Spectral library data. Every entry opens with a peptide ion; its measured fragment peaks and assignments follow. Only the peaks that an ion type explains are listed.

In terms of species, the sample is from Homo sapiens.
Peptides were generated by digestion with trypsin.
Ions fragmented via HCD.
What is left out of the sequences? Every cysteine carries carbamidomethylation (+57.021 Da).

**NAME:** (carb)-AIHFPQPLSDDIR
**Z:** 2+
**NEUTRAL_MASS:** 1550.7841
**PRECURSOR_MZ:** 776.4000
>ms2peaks
110.072(39.2) <immonium H>
120.081(6.3) <immonium F>
175.119(5.7) <y1>
228.134(2.4) <b2>
251.149(1.7) <internal IH>
257.140(8.1) <internal HF-CO>
285.134(15.9) <internal HF>
288.203(37.0) <y2>
337.198(7.5) <a3>
365.193(64.3) <b3>
403.228(6.8) <y3>
484.266(2.5) <a4>
512.261(17.6) <b4>
528.233(4.0) <internal PLSDD>
662.838(2.6) <y11++>
737.374(4.7) <b6>
798.403(1.8) <y7-NH3>
815.421(12.9) <y7>
926.463(2.4) <y8-NH3>
1040.537(100.0) <y9>
1187.606(26.2) <y10>
$$$$
Est. probability: 0.99

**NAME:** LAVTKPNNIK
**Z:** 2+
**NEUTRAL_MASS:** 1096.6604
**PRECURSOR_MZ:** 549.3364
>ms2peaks
129.102(68.5) <y1-H2O>
130.086(10.5) <y1-NH3>
143.118(9.0) <internal AV-CO>
147.112(15.5) <y1>
157.133(35.1) <a2>
171.112(4.7) <internal AV>
173.128(5.0) <internal VT-CO>
185.128(64.3) <b2>
201.123(7.8) <internal VT>
212.102(5.4) <internal PN>
212.139(5.4) <internal TK-H2O>
230.149(19.4) <internal TK>
260.196(3.9) <y2>
272.159(3.0) <internal AVT>
284.196(8.5) <b3>
326.145(15.9) <internal PNN>
357.217(7.1) <y6++>
367.232(2.7) <b4-H2O>
374.239(4.6) <y3>
385.243(5.6) <b4>
407.742(8.8) <y7++>
439.229(14.1) <internal PNNI>
457.275(16.9) <y8++>
488.281(3.7) <y4>
492.794(20.1) <y9++>
568.307(10.3) <y5-NH3>
585.334(100.0) <y5>
713.429(22.1) <y6>
796.467(3.3) <y7-H2O>
797.451(5.0) <y7-NH3>
814.476(50.3) <y7>
838.476(10.4) <b8>
913.545(24.2) <y8>
984.581(7.6) <y9>
$$$$
Est. probability: 0.99

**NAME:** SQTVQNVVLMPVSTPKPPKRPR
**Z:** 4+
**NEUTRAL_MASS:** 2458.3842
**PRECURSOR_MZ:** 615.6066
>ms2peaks
157.109(3.5) <y1-H2O>
169.134(14.9) <internal PV-CO>
186.125(5.0) <internal NV-CO>
197.130(6.7) <internal PV>
199.073(5.8) <b2-NH3>
213.161(4.5) <internal VL>
214.120(3.7) <internal NV>
216.099(23.4) <b2>
226.156(12.0) <internal PK>
228.135(3.7) <internal VQ>
243.110(5.5) <internal QN>
272.173(7.7) <y2>
299.137(21.9) <b3-H2O>
313.189(5.2) <internal NVV>
317.147(6.8) <b3>
342.179(7.5) <internal VQN>
375.742(11.8) <y6++>
398.205(9.4) <b4-H2O>
441.249(3.6) <internal VQNV>
453.948(9.4) <y12+++>
488.317(11.4) <y8++>
538.841(3.6) <y9++>
582.357(21.3) <y10++>
631.892(6.6) <y11++>
640.308(4.3) <b6-H2O>
641.286(3.6) <b6-NH3>
658.312(4.6) <b6>
671.414(4.3) <y12-H2O++>
671.908(10.5) <y12-NH3++>
680.418(100.0) <y12++>
733.453(8.0) <y6-NH3>
737.431(4.5) <y13-NH3++>
739.377(8.4) <b7-H2O>
740.368(6.4) <b7-NH3>
745.939(25.4) <y13++>
750.477(20.1) <y6>
757.388(7.1) <b7>
802.482(30.5) <y14++>
838.445(5.5) <b8-H2O>
839.438(4.8) <b8-NH3>
852.017(28.3) <y15++>
901.551(6.6) <y16++>
975.626(7.3) <y8>
$$$$
Est. probability: 0.99